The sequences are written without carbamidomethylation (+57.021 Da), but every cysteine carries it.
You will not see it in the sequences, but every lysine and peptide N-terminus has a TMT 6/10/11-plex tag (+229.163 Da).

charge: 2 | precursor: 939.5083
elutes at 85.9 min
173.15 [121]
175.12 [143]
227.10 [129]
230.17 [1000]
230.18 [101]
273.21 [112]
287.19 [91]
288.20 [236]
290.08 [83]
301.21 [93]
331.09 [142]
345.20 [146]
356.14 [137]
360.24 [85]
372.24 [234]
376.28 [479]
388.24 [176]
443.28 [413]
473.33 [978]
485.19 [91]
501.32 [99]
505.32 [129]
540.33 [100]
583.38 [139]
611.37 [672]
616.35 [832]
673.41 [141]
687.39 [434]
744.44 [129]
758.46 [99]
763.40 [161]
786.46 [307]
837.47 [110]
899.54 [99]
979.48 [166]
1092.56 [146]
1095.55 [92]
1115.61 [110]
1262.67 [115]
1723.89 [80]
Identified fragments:
y1 +K: 376.28
y2 +E: 505.32
y4 +EE: 763.40
y6 +TD: 979.48
y7 +L: 1092.56
y9 +AV: 1262.67
b1 +G: 287.19
b2 +T: 388.24
b3 +L: 501.32
b4 +D: 616.35
b5 +A: 687.39
b6 +V: 786.46
b7 +L: 899.54
b9 +TD: 1115.61
a2: 360.24
a3: 473.33
a6: 758.46
whole tag: 230.17
Peptide: GTLDAVLTDEEEK, 0.99
Modified residues: only the fixed ones
Formula: C75[13C]8H138N16[15N]2O30
Precursor error: -0.8 ppm
Bond coverage: 10 of 12
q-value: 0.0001
Protein match: eEF1A lysine and N-terminal methyltransferase (METTL13, Q8N6R0)
Taxon: Homo sapiens
Precursor neutral mass: 1877.002 Da
Order taken from the database: T8-D9
Likely interfering peptide: AAAPAPEEEMDECEQALAAEPK [z=3] - b2 372.24, b3 443.28, b4 540.33, b5 611.37, y4 673.41, y5 744.44, b7 837.47, b9 1095.55

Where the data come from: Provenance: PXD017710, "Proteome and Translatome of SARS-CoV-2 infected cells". Sample organism: Homo sapiens. Sample details: run type: fraction series; material: cells; fraction: 1. enzyme=trypsin. Instrument used: Q Exactive HF. Fragmentation used: HCD.